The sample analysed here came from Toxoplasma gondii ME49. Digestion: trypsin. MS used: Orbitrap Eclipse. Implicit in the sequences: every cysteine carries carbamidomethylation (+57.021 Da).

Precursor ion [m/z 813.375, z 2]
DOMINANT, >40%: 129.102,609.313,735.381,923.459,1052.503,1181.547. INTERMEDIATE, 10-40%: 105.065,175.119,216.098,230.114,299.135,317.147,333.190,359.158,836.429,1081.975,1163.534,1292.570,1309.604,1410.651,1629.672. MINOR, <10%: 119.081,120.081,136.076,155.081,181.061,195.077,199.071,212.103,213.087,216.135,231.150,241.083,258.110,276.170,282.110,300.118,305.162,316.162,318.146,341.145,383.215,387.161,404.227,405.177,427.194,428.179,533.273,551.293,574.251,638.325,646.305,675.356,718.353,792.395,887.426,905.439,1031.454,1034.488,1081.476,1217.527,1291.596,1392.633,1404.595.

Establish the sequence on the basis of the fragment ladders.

The neutral mass calculated from the precursor m/z 813.375 and charge 2+ is 1624.735 Da.

From the C-terminus, the y series, with water plus one proton (19.018) as its origin:
y1 175.119: +156.101 = R
y3 333.190: +158.071 = tentatively A + S, or G + T, order unknown
y4 404.227: +71.037 = A
y5 551.293: +147.066 = F
y6 638.325: +87.032 = S
y7 735.381: +97.056 = P
y8 836.429: +101.048 = T
y9 923.459: +87.030 = S
y10 1052.503: +129.044 = E
y11 1181.547: +129.044 = E
y12 1309.604: +128.057 = Q
y13 1410.651: +101.047 = T
The whole peptide (MH+) lies 215.09 above the last y ion, matching tentatively N + T, or Q + S, order unknown

Here is the b series, read from the N-terminus and starting from a proton (1.007):
b2 216.098: +215.091 = tentatively N + T, or Q + S, order unknown
b3 317.147: +101.049 = T
b5 574.251: +257.104 = tentatively A + W, or E + Q, order unknown

Result: <gap 215.091>TQEESTPSFA<gap 158.071>R, incomplete where a mass is shown.

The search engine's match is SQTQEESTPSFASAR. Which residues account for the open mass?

SQ weighs 215.091, for the gap of 215.091.
SA weighs 158.069, for the gap of 158.071.
Total: 1624.733 Da calculated, 1624.735 Da from the precursor.

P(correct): 0.99
Ions assigned: Imm-F = 120.08; y1 = 175.12; b2-NH3 = 199.07; QT-H2O internal = 212.10; b2 = 216.10; QT internal = 230.11; QE internal = 258.11; b3-H2O = 299.14; b3-NH3 = 300.12; y3-NH3 = 316.16; b3 = 317.15; y3 = 333.19; TQE-H2O internal = 341.15; TQE internal = 359.16; y4 = 404.23; b4-H2O = 427.19; b4-NH3 = 428.18; y5 = 551.29; b5 = 574.25; y6 = 638.33; y12-H2O++ = 646.31; y7-NH3 = 718.35; y7 = 735.38; y8 = 836.43; y9 = 923.46; y10-H2O = 1034.49; y10 = 1052.50; y11-H2O = 1163.53; y11 = 1181.55; y12-H2O = 1291.60; y12-NH3 = 1292.57; y12 = 1309.60; y13-H2O = 1392.63; y13 = 1410.65